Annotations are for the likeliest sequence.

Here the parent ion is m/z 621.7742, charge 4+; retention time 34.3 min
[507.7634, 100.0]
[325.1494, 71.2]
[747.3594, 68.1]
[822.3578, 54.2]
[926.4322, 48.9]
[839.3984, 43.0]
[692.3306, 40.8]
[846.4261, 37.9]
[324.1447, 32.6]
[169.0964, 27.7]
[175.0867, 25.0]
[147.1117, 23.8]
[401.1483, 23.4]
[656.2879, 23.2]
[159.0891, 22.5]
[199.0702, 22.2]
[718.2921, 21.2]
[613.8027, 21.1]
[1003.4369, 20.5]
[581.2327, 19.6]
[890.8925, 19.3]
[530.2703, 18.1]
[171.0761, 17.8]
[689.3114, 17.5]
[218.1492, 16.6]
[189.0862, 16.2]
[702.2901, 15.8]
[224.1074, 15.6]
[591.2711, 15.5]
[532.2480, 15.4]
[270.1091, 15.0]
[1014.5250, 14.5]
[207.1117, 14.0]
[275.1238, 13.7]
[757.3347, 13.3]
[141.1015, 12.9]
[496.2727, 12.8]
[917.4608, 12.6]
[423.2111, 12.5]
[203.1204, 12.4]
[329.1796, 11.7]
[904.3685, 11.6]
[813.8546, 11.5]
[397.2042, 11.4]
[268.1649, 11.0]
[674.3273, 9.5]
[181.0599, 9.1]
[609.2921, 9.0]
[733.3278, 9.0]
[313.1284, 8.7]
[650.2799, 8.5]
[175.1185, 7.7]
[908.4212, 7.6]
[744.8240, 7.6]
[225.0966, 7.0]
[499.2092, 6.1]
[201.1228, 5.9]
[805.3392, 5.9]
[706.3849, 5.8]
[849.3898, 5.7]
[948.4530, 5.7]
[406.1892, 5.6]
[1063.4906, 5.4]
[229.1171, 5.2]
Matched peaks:
ion	m/z
y1	147.11
imm(W)	159.09
a2	189.09
b2-H2O	199.07
y2-NH3	201.12
y2	218.15
b3-H2O	270.11
y3-NH3	329.18
b4-H2O	401.15
int VWH	423.21
y4-H2O	530.27
y9^2	532.25
y16^3	656.29
y6-H2O	674.33
y17^3	689.31
y6	692.33
b12-H2O^2	702.29
y13-H2O^2	744.82
y14-NH3^2	813.85
y14^2	822.36
y7	839.40
y15^2	890.89
y8-H2O	908.42
y8	926.43
y9	1063.49
Matches:
- ESAMVWHHQEADHSFGSW[+15.9949]QAK (0.70)
Observed mass: 2483.068 Da

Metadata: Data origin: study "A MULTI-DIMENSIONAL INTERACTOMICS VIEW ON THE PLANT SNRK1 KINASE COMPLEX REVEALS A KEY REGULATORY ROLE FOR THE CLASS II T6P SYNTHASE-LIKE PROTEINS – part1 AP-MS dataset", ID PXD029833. Species sampled: Arabidopsis thaliana. The digestion used trypsin.